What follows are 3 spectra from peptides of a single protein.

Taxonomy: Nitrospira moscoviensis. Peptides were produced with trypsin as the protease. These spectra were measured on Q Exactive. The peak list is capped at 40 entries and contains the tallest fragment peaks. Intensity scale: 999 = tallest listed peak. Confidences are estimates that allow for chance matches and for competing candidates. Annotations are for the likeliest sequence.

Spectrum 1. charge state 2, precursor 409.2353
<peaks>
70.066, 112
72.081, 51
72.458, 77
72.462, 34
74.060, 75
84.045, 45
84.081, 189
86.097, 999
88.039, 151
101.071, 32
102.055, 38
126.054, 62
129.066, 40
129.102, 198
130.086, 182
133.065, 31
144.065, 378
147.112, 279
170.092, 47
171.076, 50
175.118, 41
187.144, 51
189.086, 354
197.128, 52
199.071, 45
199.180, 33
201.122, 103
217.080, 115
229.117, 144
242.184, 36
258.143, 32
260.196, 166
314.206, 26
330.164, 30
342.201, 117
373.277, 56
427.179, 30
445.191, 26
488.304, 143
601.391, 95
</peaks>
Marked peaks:
y1 +K 147.112
y2 +I 260.196
y3 +I 373.277
y4 +D 488.304
y5 +L 601.391
b2 +DT 217.080
b3 +L 330.164
b4 +D 445.191
y1-18 129.102
y1-17 130.086
y2-18 242.184
b2-18 199.071
b4-18 427.179
a1 88.039
a2 189.086
internal LD-28 201.122
internal LD 229.117
internal LDI 342.201
immonium T 74.060
immonium K-17 84.081
immonium L/I 86.097
Potential peptides:
- DTLDIIK (99%)

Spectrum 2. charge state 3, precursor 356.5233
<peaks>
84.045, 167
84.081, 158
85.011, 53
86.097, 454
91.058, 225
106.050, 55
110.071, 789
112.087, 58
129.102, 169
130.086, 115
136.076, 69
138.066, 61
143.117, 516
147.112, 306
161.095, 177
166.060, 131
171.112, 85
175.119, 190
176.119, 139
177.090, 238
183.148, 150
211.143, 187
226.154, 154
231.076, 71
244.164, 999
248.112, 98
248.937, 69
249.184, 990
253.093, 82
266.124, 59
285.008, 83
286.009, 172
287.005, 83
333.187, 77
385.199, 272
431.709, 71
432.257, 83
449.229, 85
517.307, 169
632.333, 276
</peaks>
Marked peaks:
y1 +R 175.119
y3 +SA 333.187
y5 +AL 517.307
y6 +D 632.333
y7(2+) +H 385.199
y9(2+) +GA 449.229
b2 +AV 171.112
a2 143.117
internal GAH 266.124
immonium L/I 86.097
immonium H 110.071
immonium R-17 112.087
Potential peptides:
- AVGAHDALSAR (99%)

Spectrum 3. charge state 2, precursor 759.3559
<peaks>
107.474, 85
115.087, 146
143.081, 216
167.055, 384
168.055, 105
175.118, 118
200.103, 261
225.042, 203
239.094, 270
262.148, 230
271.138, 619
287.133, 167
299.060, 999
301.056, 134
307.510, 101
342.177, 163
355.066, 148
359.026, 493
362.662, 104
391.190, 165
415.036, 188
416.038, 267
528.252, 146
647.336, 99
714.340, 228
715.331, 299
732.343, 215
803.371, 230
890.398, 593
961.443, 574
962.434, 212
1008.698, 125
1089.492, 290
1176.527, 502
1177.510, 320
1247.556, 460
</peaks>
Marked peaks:
y1 +R 175.118
y2 +S 262.148
y3 +E 391.190
y4 +H 528.252
y6 +GF 732.343
y7 +A 803.371
y8 +S 890.398
y9 +A 961.443
y10 +Q 1089.492
y11 +S 1176.527
y12 +A 1247.556
b2 +AA 143.081
b3 +Q 271.138
b4 +A 342.177
b8 715.331
y6-18 714.340
a2 115.087
internal AQ 200.103
internal QAS 287.133
Potential peptides:
- AAQASQASAGFHESR (99%)

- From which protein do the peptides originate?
  Phosphoenolpyruvate mutase (pepM, A0A0K2G853).

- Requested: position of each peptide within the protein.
  AVGAHDALSAR (19-29), DTLDIIK (248-254), AAQASQASAGFHESR (497-511).

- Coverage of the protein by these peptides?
  33 of 559 residues (6%).